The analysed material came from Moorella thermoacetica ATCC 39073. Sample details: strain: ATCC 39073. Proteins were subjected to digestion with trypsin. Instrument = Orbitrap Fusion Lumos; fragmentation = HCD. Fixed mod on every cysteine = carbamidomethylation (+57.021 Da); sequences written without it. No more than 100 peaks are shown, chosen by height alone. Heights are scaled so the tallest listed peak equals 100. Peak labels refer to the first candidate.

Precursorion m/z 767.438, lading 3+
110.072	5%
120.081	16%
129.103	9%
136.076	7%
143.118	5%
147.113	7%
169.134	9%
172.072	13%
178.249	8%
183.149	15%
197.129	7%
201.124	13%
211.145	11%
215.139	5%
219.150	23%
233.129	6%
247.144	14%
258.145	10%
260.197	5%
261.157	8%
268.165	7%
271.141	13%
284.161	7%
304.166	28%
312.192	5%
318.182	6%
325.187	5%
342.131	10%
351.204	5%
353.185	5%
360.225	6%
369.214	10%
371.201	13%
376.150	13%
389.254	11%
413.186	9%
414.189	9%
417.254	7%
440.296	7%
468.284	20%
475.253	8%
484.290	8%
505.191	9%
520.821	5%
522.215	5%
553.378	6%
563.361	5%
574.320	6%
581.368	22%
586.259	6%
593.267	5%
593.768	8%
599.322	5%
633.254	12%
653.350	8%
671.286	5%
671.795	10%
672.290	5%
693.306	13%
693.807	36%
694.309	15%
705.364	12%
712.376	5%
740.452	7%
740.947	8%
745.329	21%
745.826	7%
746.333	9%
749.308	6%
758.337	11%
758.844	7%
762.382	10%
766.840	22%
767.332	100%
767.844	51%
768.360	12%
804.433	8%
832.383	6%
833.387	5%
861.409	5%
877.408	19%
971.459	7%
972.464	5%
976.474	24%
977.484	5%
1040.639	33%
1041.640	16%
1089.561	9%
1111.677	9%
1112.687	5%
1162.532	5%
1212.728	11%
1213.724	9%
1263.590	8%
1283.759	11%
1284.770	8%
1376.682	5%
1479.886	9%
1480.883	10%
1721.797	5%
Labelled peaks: y1 at 147.113; y9 at 1040.639; y9^2 at 520.821; y10 at 1111.677; y11 at 1212.728; y12 at 1283.759; y14 at 1479.886; y14^2 at 740.452; b2 at 247.144; b3 at 304.166; b4 at 417.254; y1-H2O at 129.103; a2 at 219.150; a4 at 389.254; F immonium at 120.081; y14^2 iso1 at 740.947; y9 iso1 at 1041.640; y10 iso1 at 1112.687; y11 iso1 at 1213.724; y12 iso1 at 1284.770; y14 iso1 at 1480.883
Best hit: VFGIVSMSPVATAPLELEAIKK
Probability: 0.90
PTMs: none
Theoretical neutral mass: 2299.2861 Da
Intensity explained: 23%
Protein's organism: Moorella thermoacetica
Precursor neutral mass: 2299.292 Da